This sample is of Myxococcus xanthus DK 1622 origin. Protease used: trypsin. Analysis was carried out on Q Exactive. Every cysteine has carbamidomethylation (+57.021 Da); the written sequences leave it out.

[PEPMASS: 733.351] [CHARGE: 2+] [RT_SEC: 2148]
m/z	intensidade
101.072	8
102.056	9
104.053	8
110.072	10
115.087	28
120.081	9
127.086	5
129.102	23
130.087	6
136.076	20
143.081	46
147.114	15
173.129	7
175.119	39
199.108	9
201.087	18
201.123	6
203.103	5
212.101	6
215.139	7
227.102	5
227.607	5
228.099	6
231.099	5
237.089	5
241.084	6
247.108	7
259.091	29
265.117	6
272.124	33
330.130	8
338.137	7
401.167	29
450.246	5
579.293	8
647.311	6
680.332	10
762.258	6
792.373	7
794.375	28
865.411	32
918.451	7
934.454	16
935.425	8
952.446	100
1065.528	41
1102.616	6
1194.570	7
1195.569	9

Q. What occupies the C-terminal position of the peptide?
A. R, that is, arginine.

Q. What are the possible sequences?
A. {"AAEELSANTEQFR": 0.99}

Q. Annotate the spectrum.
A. Imm-Q (101.072), Imm-E (102.056), a2 (115.087), Imm-F (120.081), b2 (143.081), internal LS-CO (173.129), y1 (175.119), internal AE (201.087), internal LS (201.123), internal TE-CO (203.103), internal TE (231.099), internal EE-H2O (241.084), internal EE (259.091), b3 (272.124), internal AEE (330.130), b4 (401.167), y3 (450.246), y4 (579.293), y5 (680.332), y6 (794.375), y7 (865.411), y8-NH3 (935.425), y8 (952.446), y9 (1065.528), y10 (1194.570), y10 isotope (1195.569)

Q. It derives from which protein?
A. histidine kinase (MXAN_7027, Q1CWT3), residues 259 to 271.